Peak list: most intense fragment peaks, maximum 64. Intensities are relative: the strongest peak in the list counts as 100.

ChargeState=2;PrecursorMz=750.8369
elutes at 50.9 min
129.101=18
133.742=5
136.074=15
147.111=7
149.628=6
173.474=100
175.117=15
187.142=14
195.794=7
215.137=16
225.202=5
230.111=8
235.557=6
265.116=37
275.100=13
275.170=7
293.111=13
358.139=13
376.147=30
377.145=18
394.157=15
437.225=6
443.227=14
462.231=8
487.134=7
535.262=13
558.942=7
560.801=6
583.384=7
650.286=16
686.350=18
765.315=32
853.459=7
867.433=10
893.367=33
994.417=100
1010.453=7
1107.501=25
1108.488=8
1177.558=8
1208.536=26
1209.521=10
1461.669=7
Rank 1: EYTITQDDC(cam)SLR, 99%
Calculated monoisotopic mass: 1499.6562 Da | Precursor mass error: +2.0 ppm | Matched intensity: 57% | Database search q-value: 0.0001 | Order not fixed by the main ion series: E1-Y2, C9-L11
Identified fragments:
- 175.117: y1
- 535.262: y4
- 650.286: y5
- 765.315: y6
- 893.367: y7
- 994.417: y8
- 1107.501: y9
- 1208.536: y10
- 293.111: b2
- 394.157: b3
- 275.100: b2-18
- 376.147: b3-18
- 265.116: a2
- 187.142: int TI-28
- 215.137: int TI
- 230.111: int TQ
- 136.074: immonium Y

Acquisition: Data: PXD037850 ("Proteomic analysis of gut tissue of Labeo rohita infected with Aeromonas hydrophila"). Taxon: Labeo rohita. Sample details: material: intestine tissue; treatment: vehicle (PBS injection); time: 48 hours post infection. Peptides were produced with trypsin as the protease. MS2 spectra: HCD, acquired on Orbitrap Fusion.